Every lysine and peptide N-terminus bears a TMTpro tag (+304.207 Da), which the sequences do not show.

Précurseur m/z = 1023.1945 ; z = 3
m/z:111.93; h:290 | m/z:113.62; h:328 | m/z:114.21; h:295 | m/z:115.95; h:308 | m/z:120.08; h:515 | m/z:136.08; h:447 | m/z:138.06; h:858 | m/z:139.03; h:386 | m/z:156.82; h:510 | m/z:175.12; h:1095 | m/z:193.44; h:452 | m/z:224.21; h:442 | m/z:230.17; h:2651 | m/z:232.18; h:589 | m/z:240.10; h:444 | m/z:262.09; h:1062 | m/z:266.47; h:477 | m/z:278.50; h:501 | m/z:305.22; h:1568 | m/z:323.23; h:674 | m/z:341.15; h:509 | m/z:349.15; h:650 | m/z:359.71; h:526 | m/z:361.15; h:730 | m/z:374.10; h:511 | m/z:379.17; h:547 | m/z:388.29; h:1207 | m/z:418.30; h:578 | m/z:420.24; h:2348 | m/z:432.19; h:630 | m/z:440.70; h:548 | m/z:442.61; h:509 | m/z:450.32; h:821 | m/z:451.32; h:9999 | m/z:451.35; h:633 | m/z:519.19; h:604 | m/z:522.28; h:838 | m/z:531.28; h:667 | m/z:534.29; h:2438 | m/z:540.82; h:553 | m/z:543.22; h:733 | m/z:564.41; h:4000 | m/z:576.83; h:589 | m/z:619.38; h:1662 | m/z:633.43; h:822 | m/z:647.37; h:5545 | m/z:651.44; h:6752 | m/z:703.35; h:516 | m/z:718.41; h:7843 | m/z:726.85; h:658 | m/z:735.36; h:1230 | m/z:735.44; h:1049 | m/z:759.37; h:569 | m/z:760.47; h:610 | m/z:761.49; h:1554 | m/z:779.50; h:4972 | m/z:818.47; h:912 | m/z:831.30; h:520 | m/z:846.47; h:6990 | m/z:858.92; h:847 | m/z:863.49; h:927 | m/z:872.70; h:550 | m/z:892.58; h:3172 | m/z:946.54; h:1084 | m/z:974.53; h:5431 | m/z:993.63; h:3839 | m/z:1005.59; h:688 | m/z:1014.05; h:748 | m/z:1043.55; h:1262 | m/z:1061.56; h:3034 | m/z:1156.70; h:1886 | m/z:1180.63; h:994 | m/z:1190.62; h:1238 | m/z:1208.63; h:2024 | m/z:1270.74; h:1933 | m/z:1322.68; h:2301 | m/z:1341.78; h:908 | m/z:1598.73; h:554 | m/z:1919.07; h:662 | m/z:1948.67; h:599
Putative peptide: DNLAQQSFNM(+15.99)EQANYTIQSLK [99%]
Precursor mass error: +1.3 ppm | Explained intensity: 75% | Cleavages seen: 18 of 20 | Source protein: Charged multivesicular body protein 5 (Chmp5, Q9D7S9) | Protein positions: 80-100 | Species: Mus musculus | Measured neutral mass: 3066.562 Da | Order not fixed by the main ion series: M10-Q12
Peak labels:
ion	m/z
y1	451.32
b4	718.41
b5	846.47
y3	651.44
b3	647.37
b6	974.53
y4	779.50
y2	564.41
y6	993.63
y5	892.58
b7	1061.56
b2	534.29
b1	420.24
b9	1322.68
b8	1208.63
y8	1270.74
y7	1156.70
a3	619.38
intact tag	305.22
y4-H2O	761.49
b7-H2O	1043.55
b8-H2O	1190.62
a6	946.54
internal-NM(+15.99)	262.09
a8	1180.63
a5	818.47
y9	1341.78
y3-H2O	633.43
internal-NYT-H2O	361.15
internal-SFN	349.15
internal-NM(+15.99)EQ	519.19
internal-NYT	379.17
F immonium	120.08
Y immonium	136.08

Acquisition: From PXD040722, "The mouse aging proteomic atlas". This one is from Mus musculus. Proteomic atlas of aging across eight mouse tissues (aorta, brain, heart, kidney, liver, lung, gastrocnemius muscle, abdominal skin) from male mice aged 6, 15, 24 and 30 months, with 4 biological replicates per age. Whole-tissue lysates and, for five tissues, a low-soluble protein-enriched fraction were analysed with TMT16plex labelling, so each multiplexed run combines all ages. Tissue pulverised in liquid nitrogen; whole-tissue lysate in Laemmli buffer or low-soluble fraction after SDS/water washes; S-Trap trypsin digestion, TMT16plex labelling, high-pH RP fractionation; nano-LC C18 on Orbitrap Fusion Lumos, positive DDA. Sample conditions: strain: C57BL/6J; genotype: wild type; mixed in run: ages 6, 15, 24 and 30 months. Protein cleavage by trypsin. Which instrument? Orbitrap Fusion Lumos.